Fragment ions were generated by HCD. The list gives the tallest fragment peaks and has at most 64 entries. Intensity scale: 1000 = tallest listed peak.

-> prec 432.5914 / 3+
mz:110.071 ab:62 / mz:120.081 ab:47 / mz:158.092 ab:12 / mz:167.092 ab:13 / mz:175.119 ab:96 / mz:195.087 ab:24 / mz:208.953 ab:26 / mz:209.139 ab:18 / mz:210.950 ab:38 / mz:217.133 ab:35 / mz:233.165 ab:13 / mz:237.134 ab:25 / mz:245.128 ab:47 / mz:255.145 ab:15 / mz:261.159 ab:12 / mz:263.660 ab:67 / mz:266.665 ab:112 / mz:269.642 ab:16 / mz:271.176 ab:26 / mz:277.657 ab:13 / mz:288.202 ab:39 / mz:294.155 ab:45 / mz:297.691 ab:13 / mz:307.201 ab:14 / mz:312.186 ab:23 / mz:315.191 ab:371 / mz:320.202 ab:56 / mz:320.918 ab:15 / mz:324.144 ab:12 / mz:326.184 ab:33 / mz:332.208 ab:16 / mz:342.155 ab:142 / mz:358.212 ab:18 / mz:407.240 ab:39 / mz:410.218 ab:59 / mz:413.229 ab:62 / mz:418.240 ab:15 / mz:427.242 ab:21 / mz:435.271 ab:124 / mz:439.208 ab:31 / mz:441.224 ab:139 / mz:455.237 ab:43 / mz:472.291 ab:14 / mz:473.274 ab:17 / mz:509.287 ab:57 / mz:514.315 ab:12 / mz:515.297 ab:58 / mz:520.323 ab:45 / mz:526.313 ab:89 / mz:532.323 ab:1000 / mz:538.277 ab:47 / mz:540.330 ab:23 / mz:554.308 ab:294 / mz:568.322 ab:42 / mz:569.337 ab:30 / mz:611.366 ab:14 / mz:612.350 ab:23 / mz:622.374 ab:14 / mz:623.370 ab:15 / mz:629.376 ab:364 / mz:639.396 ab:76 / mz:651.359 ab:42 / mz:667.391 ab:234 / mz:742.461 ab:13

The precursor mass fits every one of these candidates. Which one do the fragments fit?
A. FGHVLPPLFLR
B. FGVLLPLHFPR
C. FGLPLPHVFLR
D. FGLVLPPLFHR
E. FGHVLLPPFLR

Answer: E

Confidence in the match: 99%
Interpreted peaks: 532.323 (y4), 315.191 (y5²⁺), 629.376 (y5), 554.308 (b5), 667.391 (b6), 342.155 (b3), 441.224 (b4), 435.271 (y3), 266.665 (y4²⁺), 175.119 (y1), 526.313 (a5), 639.396 (a6), 110.071 (immonium H), 413.229 (a4), 515.297 (y4-NH3), 120.081 (immonium F), 245.128 (internal PF), 294.155 (internal GHV), 288.202 (y2), 407.240 (internal GHVL), 217.133 (internal PF-CO), 271.176 (y2-NH3), 237.134 (internal HV), 195.087 (internal GH), 612.350 (y5-NH3), 358.212 (internal PFL), 209.139 (internal HV-CO), 418.240 (y3-NH3), 233.165 (internal FL-CO), 277.657 (b5²⁺), 742.461 (y6), 167.092 (internal GH-CO), 261.159 (internal FL), 514.315 (y4-H2O), 324.144 (b3-H2O), 158.092 (y1-NH3)